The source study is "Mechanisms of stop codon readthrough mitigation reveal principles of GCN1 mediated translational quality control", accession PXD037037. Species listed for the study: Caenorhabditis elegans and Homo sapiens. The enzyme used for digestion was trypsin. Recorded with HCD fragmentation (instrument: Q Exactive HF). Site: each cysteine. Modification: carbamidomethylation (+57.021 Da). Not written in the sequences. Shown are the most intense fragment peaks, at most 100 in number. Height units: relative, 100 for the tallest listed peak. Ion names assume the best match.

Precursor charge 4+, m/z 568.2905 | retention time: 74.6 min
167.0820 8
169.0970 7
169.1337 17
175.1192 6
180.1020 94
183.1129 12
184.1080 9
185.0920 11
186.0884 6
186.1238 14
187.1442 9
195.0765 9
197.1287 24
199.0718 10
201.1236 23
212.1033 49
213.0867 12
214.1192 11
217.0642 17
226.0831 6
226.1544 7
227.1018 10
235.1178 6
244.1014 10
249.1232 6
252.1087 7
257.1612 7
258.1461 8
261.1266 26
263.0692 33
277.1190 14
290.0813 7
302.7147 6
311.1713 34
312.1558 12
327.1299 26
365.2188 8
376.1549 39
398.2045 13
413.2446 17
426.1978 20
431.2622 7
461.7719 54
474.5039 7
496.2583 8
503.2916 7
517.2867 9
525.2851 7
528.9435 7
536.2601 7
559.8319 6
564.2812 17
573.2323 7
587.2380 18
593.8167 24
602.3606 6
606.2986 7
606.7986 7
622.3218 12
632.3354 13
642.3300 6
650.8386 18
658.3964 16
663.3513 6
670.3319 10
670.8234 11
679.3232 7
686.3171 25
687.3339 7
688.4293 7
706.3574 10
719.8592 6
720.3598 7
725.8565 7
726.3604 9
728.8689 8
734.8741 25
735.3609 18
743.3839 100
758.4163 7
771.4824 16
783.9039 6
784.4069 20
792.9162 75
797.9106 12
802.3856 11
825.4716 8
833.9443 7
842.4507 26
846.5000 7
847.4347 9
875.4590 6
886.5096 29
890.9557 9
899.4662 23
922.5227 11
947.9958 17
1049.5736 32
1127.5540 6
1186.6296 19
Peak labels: PN-CO internal = 184.1080, DP-CO internal = 185.0920, GQ internal = 186.0884, NV-CO internal = 186.1238, b2-CH4SO = 197.1287, PN internal = 212.1033, DP internal = 213.0867, NV internal = 214.1192, NH internal = 252.1087, y2-H2O = 257.1612, y2-NH3 = 258.1461, b2 = 261.1266, M(+15.99)D internal = 263.0692, PNV internal = 311.1713, b3-CH4SO = 312.1558, DPN internal = 327.1299, b3 = 376.1549, DPNV internal = 426.1978, y4 = 431.2622, y17 4+ = 474.5039, y9 2+ = 525.2851, y14 3+ = 528.9435, b5 = 587.2380, y10 2+ = 593.8167, b6-CH4SO = 622.3218, y17 3+ = 632.3354, y11-NH3 2+ = 642.3300, y11 2+ = 650.8386, y6 = 658.3964, b6 = 686.3171, y12-NH3 2+ = 706.3574, y13-NH3 2+ = 734.8741, y13 2+ = 743.3839, y7 = 771.4824, y14-H2O 2+ = 783.9039, y14-NH3 2+ = 784.4069, y14 2+ = 792.9162, y15-NH3 2+ = 833.9443, y15 2+ = 842.4507, y8 = 886.5096, y16-NH3 2+ = 890.9557, y16 2+ = 899.4662, y17 2+ = 947.9958, y9 = 1049.5736, y10 = 1186.6296
Proposed sequence: IM(+15.99)DPNVVGQNHYDIARGVQK
Assignment confidence: 99%
Next best: none in contention
Modified residues: oxidation on M2
Molecular formula: C97H156N30O31S
Calculated mass: 2269.1273 Da
Mass error: +2.4 ppm
Share of listed intensity explained: 59%
Source protein: ATP synthase subunit beta, mitochondrial (atp-2, P46561)
Protein positions: 416-435
Protein's organism: Caenorhabditis elegans
Observed mass: 2269.133 Da